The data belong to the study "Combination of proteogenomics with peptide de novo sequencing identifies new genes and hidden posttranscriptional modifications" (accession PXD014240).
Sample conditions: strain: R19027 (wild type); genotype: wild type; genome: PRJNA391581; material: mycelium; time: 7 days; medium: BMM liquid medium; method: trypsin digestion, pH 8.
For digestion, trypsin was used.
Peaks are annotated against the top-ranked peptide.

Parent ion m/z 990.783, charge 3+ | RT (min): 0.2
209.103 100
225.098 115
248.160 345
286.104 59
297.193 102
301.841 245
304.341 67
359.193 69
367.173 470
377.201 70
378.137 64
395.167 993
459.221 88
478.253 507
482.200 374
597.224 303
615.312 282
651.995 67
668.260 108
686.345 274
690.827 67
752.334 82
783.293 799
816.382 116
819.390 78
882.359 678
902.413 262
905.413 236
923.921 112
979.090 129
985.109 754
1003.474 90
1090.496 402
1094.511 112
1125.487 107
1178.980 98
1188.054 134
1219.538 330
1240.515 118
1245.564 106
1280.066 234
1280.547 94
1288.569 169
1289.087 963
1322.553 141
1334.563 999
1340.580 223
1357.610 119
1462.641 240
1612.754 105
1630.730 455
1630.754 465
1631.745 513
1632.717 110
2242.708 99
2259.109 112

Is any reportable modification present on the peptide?
Yes, the peptide has deamidation on N6.

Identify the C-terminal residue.
That is lysine (K).

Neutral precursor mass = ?
Taking the proton mass 1.00728 off the m/z and then multiplying by 3 gives 2969.327 Da.

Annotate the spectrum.
248.160 [y2]; 377.201 [y3]; 478.253 [y4]; 615.312 [y5]; 686.345 [y6]; 902.413 [y8]; 1003.474 [y9]; 1090.496 [y10]; 1219.538 [y11]; 1334.563 [y12]; 1462.641 [y13]; 1630.754 [y15]; 1094.511 [y20++]; 1288.569 [y24++]; 395.167 [b4]; 482.200 [b5]; 597.224 [b6]; 668.260 [b7]; 783.293 [b8]; 882.359 [b9]; 1125.487 [b11]; 1340.580 [b13]; 359.193 [y3-H2O]; 1612.754 [y15-H2O]; 1280.066 [y24-NH3++]; 1322.553 [b13-H2O]; 367.173 [a4]; 985.109 [parent-NH3+++]; 209.103 [internal-AH]; 225.098 [internal-HS]; 297.193 [internal-PAK]; 459.221 [internal-KDNT]; 1631.745 [y15 13C]

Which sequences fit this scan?
DAAHSN(deam)ADVKDNTPAKDESTSEAHTETK - 0.98

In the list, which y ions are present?
y2, y3, y4, y5, y6, y8, y9, y10, y11, y12, y13, y15, y20 and y24.

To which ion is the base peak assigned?
m/z 1334.563 is assigned as y12, that is, the last 12 residues (DESTSEAHTETK), charge 1+.

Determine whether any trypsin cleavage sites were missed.
n = 2; after K10 and K16.

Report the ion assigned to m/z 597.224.
The peak at m/z 597.224 comes from b6, that is, the first 6 residues (DAAHSN), charge 1+.